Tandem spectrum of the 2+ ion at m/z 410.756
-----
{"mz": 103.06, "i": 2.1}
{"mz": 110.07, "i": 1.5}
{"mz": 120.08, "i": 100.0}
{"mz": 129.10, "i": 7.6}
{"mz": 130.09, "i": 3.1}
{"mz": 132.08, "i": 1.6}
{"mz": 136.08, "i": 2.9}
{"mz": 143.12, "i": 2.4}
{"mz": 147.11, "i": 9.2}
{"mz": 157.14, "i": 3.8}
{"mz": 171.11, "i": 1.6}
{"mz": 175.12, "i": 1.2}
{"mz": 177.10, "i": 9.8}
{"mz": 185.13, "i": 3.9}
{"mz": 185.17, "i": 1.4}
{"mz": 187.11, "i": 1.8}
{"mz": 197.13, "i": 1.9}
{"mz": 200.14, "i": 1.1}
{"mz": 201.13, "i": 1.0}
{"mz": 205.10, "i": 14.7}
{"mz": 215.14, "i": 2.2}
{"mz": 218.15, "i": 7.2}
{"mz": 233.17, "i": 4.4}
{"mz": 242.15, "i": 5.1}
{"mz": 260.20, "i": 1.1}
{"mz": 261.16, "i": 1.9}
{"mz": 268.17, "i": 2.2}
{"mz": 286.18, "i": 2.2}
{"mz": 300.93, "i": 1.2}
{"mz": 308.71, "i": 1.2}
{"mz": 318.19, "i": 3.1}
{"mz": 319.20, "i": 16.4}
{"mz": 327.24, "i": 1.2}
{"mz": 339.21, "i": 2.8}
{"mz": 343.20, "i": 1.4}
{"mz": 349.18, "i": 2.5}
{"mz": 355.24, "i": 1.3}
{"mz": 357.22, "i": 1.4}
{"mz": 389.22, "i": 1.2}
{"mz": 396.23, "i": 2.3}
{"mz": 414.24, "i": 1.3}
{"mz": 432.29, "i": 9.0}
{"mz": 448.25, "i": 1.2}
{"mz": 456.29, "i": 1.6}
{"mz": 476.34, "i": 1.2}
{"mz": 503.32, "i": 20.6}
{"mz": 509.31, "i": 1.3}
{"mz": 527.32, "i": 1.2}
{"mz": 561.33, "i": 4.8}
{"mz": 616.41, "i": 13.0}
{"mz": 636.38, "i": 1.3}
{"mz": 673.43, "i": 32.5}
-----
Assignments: imm F (120.08); y7 (673.43); y5 (503.32); y3 (319.20); b2 (205.10); y6 (616.41); a2 (177.10); y1 (147.11); y4 (432.29); y1-H2O (129.10); y2 (218.15); GLA internal (242.15); LA internal (185.13); LA-CO internal (157.14); y1-NH3 (130.09); b3 (318.19); GL-CO internal (143.12); AIT internal (286.18); IT internal (215.14); AIT-H2O internal (268.17); IT-H2O internal (197.13); GL internal (171.11); AITA internal (357.22); GLAI internal (355.24); y6++ (308.71); b4 (389.22); y2-H2O (200.14); y2-NH3 (201.13)
Potential peptides:
1. FGLAITAK, high
Formula: C39H65N9O10
Calculated mass: 819.4854 Da
Cleavages seen: 7 of 7
Measured neutral mass: 819.497 Da

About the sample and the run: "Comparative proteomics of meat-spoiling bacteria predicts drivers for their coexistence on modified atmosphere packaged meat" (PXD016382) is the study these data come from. Sample details: material: bacterial cells; medium: meat simulation medium; time: exponential growth phase. Digestion was done with trypsin. Setup: Q Exactive HF-X, HCD.